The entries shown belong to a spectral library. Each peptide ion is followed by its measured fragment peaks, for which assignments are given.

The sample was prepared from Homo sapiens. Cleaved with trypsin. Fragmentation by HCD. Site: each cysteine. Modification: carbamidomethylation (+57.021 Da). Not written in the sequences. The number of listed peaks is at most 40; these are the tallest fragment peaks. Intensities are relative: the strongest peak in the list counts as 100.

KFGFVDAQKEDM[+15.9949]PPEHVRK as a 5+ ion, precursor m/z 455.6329
120.081 44 imm F
129.102 42 y1-H2O
136.076 11
159.076 23 int(DA-CO)
187.072 13 int(DA)
219.149 12
231.149 17
239.089 15
240.134 10
333.192 10 b3
367.702 11
383.223 15 y6++
431.749 46 y7++
452.266 21 a4
461.571 10
465.959 20
476.916 12
480.261 100 b4
497.918 21
498.248 47
505.268 16 y8++
523.243 12
527.601 22 y13+++
532.295 12
539.342 13 y4
544.610 10
544.943 14
559.940 15
560.269 20
565.943 78 y14+++
579.329 14 b5
585.813 12
618.298 10 y10-H2O++
627.301 27 y10++
659.347 14 y11-CH4SO++
664.308 16
691.348 35 y11++
694.358 11 b6
765.435 26 y6
862.489 21 y7
Confidence: 0.99

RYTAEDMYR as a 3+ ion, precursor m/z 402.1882
112.088 9 imm R-NH3
129.104 11
130.051 16
133.087 7
136.077 45 imm Y
155.083 8 int(TA-H2O)
157.110 16 y1-H2O
158.094 16 y1-NH3
171.078 16
173.093 9 int(TA)
175.120 81 y1
192.103 10
206.094 18
219.082 14
227.068 13
267.119 11
275.153 20
292.178 14 a2
297.169 8
303.146 12 b2-NH3
320.174 29 b2
321.156 22 y2-NH3
338.185 100 y2
377.194 22
393.228 19 a3
420.237 17
421.222 64 b3
428.265 7
448.233 27
464.265 62 a4
469.226 82 y3
471.226 7
492.260 92 b4
584.254 67 y4
593.308 14 a5
618.348 7
621.305 21 b5
695.286 26 y5-H2O
713.301 15 y5
736.330 27 b6
Confidence: 0.99

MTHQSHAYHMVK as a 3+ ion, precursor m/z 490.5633
110.071 100 imm H
129.103 47 y1-H2O
130.087 61 y1-NH3
136.076 27 imm Y
147.113 78 y1
160.079 54
193.109 11
195.088 11
203.122 11
205.101 27 a2
233.096 12 b2
239.114 36 int(TH)
246.182 35 y2
249.160 15
266.125 18 int(HQ)
269.107 21 int(HM)
301.130 16 int(YH)
347.659 22
361.656 14 b6++
372.168 29 int(HAY)
377.223 29 y3
417.194 34
430.207 20
431.192 38
432.171 21 int(YHM)
462.272 17
467.719 21
481.716 27
514.281 26 y4
533.238 36
542.258 11 y9-NH3++
547.235 31 b9++
619.299 24 y10++
677.343 24 y5
724.317 26
748.382 33 y6
793.341 20 b7
956.406 35 b8
972.472 16 y8
1100.529 12 y9
Confidence: 0.99